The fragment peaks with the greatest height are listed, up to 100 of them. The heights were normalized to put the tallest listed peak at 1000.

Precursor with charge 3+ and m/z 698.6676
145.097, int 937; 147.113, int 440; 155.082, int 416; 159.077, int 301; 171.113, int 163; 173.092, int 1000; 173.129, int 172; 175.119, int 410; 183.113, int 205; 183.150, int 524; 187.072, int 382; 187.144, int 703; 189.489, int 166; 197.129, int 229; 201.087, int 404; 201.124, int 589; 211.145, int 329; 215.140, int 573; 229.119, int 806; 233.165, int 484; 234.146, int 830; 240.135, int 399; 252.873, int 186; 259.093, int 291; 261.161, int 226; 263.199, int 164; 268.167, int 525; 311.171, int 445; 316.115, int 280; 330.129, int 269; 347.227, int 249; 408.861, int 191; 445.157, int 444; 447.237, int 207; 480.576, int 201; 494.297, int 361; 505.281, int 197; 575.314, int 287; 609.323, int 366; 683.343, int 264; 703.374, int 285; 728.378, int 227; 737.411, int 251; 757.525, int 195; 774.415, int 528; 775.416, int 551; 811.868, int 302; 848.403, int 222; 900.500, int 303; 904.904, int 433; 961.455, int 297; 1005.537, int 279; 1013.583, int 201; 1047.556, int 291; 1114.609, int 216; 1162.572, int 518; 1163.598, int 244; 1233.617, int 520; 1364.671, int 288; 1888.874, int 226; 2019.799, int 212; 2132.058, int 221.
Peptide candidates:
1. ATLDAEEMADFYKDFLSK, probability 99%
Chemical formula: C94H140N20O32S
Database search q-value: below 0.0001
Protein: Cytochrome c oxidase assembly factor 8 (Coa8, Q9CQW7)
Organism: Mus musculus
What each peak is: 147.113 (y1) | 234.146 (y2) | 347.227 (y3) | 494.297 (y4) | 609.323 (y5) | 737.411 (y6) | 900.500 (y7) | 1047.556 (y8) | 1162.572 (y9) | 1233.617 (y10) | 1364.671 (y11) | 811.868 (y13++) | 904.904 (y15++) | 961.455 (y16++) | 173.092 (b2) | 155.082 (b2-H2O) | 268.167 (b3-H2O) | 145.097 (a2) | 316.115 (internal DAE) | 330.129 (internal AEE) | 445.157 (internal DAEE)

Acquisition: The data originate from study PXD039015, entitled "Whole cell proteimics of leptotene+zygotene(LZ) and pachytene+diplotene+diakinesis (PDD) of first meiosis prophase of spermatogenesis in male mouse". The sample comes from Mus musculus. Proteolysis: trypsin. The spectra come from Q Exactive Plus, and fragmentation was by HCD.